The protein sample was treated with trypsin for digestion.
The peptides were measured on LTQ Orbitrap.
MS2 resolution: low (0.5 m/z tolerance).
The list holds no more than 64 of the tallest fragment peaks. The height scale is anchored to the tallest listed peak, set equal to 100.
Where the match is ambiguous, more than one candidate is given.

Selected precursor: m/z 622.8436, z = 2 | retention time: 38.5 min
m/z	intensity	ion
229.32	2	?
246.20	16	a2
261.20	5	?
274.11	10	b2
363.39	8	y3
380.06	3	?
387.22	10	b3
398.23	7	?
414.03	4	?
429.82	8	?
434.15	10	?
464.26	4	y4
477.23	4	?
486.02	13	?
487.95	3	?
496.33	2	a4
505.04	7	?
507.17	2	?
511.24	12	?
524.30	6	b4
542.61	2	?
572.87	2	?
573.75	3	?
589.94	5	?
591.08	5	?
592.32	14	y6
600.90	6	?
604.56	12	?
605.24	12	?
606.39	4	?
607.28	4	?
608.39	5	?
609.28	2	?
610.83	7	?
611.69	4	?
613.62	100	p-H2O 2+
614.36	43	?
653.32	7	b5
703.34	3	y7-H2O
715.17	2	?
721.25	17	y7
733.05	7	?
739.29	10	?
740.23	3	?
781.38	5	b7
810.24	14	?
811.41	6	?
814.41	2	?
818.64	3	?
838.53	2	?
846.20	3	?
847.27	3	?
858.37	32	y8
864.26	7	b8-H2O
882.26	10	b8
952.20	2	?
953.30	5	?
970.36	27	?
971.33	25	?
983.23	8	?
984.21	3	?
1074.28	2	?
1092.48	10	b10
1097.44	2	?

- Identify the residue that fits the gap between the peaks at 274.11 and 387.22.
  For a gap of 113.11, the match is leucine or isoleucine (L/I), with residue mass 113.08.

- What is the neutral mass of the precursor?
  Take the m/z, subtract 1.00728, multiply what remains by 2, and you get 1243.673 Da.

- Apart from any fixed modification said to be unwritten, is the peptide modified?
  Reportable modification: yes; carbamidomethylation on C1 and a heavy SILAC label on K11.

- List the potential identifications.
  #1 C(cam)LIHEGATPIK(+6) - 99%

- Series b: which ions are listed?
  b2, b3, b4, b5, b7, b8 and b10.

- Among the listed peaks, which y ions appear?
  y3, y4, y6, y7 and y8.